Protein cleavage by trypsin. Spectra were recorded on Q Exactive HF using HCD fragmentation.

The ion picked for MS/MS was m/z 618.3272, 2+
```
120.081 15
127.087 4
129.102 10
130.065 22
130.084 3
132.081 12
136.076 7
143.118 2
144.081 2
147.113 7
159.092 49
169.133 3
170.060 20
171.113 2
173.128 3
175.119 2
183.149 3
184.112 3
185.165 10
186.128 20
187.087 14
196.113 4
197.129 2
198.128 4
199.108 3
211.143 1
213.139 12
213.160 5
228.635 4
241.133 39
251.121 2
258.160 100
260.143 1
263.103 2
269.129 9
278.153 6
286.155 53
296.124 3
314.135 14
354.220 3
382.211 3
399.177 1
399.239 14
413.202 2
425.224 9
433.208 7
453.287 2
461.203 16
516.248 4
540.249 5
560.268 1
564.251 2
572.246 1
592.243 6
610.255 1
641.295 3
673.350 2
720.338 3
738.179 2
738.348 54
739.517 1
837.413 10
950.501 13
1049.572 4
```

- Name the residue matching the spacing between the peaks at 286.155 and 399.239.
  A difference of 113.084 is observed; it matches leucine or isoleucine (L/I), residue mass 113.084.

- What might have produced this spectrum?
  WVLVPTDFMK
ID confidence: confident

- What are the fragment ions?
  [(258.160, "a2+"), (738.348, "y6+"), (286.155, "b2+"), (159.092, "immonium W"), (461.203, "internal-PTDF"), (120.081, "immonium F"), (314.135, "internal-PTD"), (399.239, "b3+"), (950.501, "y8+"), (185.165, "internal-VL-CO"), (837.413, "y7+"), (129.102, "y1-H2O+"), (425.224, "y3+"), (147.113, "y1+"), (278.153, "y2+"), (592.243, "internal-PTDFM"), (213.160, "internal-VL"), (540.249, "y4+"), (1049.572, "y9+"), (169.133, "internal-VP-CO"), (720.338, "y6-H2O+"), (130.084, "y1-NH3+"), (641.295, "y5+"), (199.108, "internal-PT"), (296.124, "internal-PTD-H2O"), (171.113, "internal-PT-CO"), (197.129, "internal-VP"), (263.103, "internal-DF"), (413.202, "internal-VPTD"), (260.143, "y2-H2O+")]